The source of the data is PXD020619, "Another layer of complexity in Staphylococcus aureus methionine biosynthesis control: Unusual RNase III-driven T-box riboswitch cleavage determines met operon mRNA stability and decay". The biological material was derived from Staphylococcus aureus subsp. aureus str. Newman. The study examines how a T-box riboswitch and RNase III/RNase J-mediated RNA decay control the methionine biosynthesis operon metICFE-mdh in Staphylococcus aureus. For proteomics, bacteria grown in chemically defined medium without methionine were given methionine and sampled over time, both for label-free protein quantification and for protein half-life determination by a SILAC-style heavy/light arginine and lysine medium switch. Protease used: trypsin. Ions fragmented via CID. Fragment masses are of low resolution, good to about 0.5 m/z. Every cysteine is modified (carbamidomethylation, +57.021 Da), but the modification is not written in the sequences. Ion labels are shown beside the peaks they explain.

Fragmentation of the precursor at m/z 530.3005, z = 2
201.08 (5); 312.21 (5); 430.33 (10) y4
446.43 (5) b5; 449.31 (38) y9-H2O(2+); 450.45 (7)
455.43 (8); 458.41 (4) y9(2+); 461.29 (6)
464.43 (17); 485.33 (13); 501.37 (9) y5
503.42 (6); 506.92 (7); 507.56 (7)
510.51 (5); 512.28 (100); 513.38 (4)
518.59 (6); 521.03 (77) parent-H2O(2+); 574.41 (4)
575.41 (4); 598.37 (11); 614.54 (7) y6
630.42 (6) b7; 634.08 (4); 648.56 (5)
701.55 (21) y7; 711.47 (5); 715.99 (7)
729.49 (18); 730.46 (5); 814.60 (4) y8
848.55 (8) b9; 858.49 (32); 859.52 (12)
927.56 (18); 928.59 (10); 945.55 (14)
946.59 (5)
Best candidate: GSTLSIAFAGK[Label:13C(6)15N(2)] [99%]
Modifications: a heavy SILAC label on K11; Chemical formula: C41[13C]6H78N10[15N]2O15; Calculated monoisotopic mass: 1058.5852 Da; Bonds covered: 7 of 10; Protein: Iron-sulfur cluster assembly SufBD family protein SAV0846 (SAV0846, Q99VF9); Protein's organism: Staphylococcus aureus; Order taken from the database: G1-S2, F8-A9, G10-K11